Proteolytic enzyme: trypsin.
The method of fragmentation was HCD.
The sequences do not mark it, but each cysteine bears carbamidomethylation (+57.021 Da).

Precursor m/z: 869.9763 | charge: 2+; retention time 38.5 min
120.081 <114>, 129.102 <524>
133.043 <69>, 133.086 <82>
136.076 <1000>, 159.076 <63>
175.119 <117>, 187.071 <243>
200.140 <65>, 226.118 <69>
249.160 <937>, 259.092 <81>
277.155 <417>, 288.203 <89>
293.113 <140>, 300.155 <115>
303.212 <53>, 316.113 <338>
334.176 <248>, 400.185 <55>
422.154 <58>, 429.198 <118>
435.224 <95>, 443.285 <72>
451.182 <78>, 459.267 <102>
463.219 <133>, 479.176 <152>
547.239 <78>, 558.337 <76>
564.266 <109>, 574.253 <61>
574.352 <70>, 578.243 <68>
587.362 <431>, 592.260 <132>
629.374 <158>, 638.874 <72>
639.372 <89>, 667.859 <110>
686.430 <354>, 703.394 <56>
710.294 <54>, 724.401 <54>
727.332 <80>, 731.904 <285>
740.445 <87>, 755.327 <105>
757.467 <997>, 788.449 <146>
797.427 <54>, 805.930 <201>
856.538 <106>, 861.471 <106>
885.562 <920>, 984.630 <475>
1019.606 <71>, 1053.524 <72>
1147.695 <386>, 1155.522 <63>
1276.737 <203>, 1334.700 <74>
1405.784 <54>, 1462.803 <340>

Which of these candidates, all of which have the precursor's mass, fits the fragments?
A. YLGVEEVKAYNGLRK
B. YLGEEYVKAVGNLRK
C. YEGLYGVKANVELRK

YLGEEYVKAVGNLRK, labeled B.

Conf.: very high
What each peak is:
mz,ion
129.10,y1-H2O+
136.08,immonium Y
159.08,int. GE-CO
187.07,int. GE
200.14,int. KA
249.16,a2+
259.09,int. EE
277.16,b2+
293.11,int. EY
300.16,int. LGE
303.21,y2+
316.11,int. GEE
334.18,b3+
422.15,int. EEY
429.20,int. LGEE
435.22,a4+
443.29,y8++
463.22,b4+
479.18,int. GEEY
564.27,a5+
574.25,b5-H2O+
574.35,y10++
587.36,y5+
592.26,b5+
638.87,y11++
639.37,y11++ isotope
686.43,y6+
703.39,y12++
727.33,a6+
731.90,y13++
740.45,y7-NH3+
755.33,b6+
757.47,y7+
788.45,y14++
861.47,precursor-NH3++
885.56,y8+
984.63,y9+
1053.52,b9+
1147.70,y10+
1276.74,y11+
1405.78,y12+
1462.80,y13+